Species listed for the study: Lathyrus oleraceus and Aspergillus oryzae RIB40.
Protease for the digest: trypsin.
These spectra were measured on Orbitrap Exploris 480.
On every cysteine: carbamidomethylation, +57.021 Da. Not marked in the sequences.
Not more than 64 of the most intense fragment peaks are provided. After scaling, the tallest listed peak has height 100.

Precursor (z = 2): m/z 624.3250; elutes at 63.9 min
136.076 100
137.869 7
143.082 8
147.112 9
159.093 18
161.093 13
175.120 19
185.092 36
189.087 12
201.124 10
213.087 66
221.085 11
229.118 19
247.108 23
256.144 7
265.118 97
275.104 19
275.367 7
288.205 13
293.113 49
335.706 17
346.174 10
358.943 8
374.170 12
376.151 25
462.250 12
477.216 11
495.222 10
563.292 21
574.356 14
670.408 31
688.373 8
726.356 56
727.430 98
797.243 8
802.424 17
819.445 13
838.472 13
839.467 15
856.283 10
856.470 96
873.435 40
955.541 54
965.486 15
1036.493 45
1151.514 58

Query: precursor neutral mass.
1246.635 Da; that is (m/z − 1.00728) times 2.

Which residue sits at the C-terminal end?
R (arginine).

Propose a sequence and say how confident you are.
EYVEGPWVLR (prob. 99%)

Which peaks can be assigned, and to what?
136.076  imm Y
159.093  imm W
175.120  y1
201.124  int(VE-CO)
229.118  int(VE)
265.118  a2
275.104  b2-H2O
288.205  y2
293.113  b2
335.706  y5 2+
374.170  b3-H2O
670.408  y5
727.430  y6
838.472  y7-H2O
856.470  y7
955.541  y8

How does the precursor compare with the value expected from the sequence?
Expected m/z 624.3246; deviation +0.7 ppm.

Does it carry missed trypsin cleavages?
Zero.